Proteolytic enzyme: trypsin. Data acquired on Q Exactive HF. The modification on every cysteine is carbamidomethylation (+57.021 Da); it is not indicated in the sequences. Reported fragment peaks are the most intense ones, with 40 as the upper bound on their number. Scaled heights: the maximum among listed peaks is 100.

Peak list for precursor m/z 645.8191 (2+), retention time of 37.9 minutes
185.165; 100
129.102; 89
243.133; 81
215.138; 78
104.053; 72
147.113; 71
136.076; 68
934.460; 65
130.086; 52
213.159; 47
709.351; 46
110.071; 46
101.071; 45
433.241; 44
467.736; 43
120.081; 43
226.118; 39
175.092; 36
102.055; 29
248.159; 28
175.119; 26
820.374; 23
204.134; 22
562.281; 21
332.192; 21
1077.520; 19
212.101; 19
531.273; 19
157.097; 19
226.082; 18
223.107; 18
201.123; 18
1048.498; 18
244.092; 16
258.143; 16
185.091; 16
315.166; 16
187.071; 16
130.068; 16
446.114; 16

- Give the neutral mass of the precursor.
  Evaluating 2 × (m/z − 1.00728) gives 1289.624 Da.

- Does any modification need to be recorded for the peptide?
  No, there is none to report.

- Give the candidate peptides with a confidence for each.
  IENPQFEGQTK, 99%

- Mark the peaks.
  {"101.071": "immonium Q", "102.055": "immonium E", "120.081": "immonium F", "129.102": "y1-H2O", "130.086": "y1-NH3", "147.113": "y1", "187.071": "internal EG", "212.101": "internal NP", "215.138": "a2", "226.082": "internal EN-H2O", "226.118": "internal PQ", "243.133": "b2", "244.092": "internal EN", "248.159": "y2", "433.241": "y4", "467.736": "y8++", "562.281": "y5", "709.351": "y6", "820.374": "y7-NH3", "934.460": "y8", "1048.498": "y9"}

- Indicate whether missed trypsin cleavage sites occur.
  Missed sites: 0.

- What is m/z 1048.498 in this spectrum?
  The annotation at m/z 1048.498 is y9, which stands for the last 9 residues (NPQFEGQTK), charge 1+.

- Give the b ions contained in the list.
  b2.

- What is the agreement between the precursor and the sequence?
  Calculated m/z 645.8199 implies an error of -1.2 ppm.